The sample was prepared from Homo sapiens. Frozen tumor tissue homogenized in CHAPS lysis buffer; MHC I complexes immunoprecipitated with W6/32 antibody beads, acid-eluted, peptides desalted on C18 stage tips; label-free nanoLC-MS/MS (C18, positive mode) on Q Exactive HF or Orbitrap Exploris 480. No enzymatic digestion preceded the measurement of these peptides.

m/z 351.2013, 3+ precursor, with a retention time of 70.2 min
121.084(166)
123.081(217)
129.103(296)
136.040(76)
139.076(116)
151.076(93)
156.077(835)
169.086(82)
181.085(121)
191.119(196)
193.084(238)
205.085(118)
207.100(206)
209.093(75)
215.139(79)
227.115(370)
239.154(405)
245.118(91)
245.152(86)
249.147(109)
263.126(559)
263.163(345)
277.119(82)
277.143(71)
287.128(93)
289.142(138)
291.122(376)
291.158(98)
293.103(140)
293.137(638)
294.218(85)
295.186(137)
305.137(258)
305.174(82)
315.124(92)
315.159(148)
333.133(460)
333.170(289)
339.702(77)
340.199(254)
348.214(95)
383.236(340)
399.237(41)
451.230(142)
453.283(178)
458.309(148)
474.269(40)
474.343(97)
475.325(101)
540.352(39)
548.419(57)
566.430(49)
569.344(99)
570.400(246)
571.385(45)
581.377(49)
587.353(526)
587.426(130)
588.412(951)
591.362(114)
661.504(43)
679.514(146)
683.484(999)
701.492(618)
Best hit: NEINKLLAH
Assignment confidence: fairly high
Mods: none
Elemental formula: C46H78N14O14
Share of listed intensity explained: 14%
Backbone bonds with an ion: 6 of 8
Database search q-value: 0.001
Protein match: Sestrin-3 (SESN3, P58005)
Protein positions: 156-164
Protein's organism: Homo sapiens
Order taken from the database: N1-I3
Peak identities:
156.077,y1
227.115,y2
291.158,b5-H2O++
339.702,y6-NH3++
340.199,y3
348.214,y6++
453.283,y4
581.377,y5